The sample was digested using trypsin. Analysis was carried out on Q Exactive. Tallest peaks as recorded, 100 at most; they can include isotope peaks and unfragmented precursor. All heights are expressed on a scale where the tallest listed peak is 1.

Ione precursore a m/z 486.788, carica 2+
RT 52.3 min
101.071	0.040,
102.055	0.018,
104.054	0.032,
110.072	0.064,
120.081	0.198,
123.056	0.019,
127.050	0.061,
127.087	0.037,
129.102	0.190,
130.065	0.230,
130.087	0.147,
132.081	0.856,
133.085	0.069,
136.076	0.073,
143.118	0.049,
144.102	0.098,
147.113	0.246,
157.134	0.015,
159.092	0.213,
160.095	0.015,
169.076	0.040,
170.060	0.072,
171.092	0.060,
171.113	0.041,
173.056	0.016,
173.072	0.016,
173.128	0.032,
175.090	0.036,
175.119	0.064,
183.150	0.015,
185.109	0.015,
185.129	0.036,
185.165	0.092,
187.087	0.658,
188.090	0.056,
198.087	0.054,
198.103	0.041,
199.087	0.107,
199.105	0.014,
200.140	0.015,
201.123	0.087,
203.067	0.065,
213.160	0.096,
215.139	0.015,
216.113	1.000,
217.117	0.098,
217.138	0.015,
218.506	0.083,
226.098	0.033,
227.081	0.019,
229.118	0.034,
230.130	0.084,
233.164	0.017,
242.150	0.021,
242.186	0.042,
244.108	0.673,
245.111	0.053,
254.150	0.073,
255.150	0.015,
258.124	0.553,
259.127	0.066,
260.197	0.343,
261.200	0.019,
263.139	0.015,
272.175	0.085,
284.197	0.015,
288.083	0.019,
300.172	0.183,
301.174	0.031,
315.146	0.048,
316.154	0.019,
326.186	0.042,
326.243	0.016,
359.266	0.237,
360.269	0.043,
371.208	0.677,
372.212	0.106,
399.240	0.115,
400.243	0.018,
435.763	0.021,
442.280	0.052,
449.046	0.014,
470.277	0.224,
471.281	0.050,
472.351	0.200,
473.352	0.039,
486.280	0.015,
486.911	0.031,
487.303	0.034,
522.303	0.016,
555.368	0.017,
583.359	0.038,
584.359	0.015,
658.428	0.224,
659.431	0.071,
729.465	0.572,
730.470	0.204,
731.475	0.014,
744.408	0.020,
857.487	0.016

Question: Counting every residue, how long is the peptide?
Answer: A total of 8 residues.

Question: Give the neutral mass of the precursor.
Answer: 971.561 Da = 2 × (m/z − 1.00728).

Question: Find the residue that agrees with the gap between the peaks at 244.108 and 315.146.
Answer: A gap of 71.038 fits alanine (A), residue mass 71.037.

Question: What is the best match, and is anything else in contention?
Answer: GWAWLVLK
Confidence in the match: almost certain

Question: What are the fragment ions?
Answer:
- 129.102: y1-H2O
- 130.087: y1-NH3
- 147.113: y1
- 159.092: W immonium
- 160.095: W immonium+i
- 216.113: a2
- 217.117: a2+i
- 226.098: b2-H2O
- 242.186: y2-H2O
- 244.108: b2
- 245.111: b2+i
- 260.197: y2
- 261.200: y2+i
- 315.146: b3
- 326.243: int LVL
- 359.266: y3
- 360.269: y3+i
- 371.208: int AWL
- 372.212: int AWL+i
- 399.240: int WLV
- 400.243: int WLV+i
- 470.277: int AWLV
- 471.281: int AWLV+i
- 472.351: y4
- 473.352: y4+i
- 658.428: y5
- 659.431: y5+i
- 729.465: y6
- 730.470: y6+i
- 731.475: y6+2i

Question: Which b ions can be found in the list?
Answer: b2 and b3.

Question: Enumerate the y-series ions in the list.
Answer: y1, y2, y3, y4, y5 and y6.

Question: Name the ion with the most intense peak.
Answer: It is a2 at m/z 216.113: the first 2 residues (GW), charge 1+, minus CO.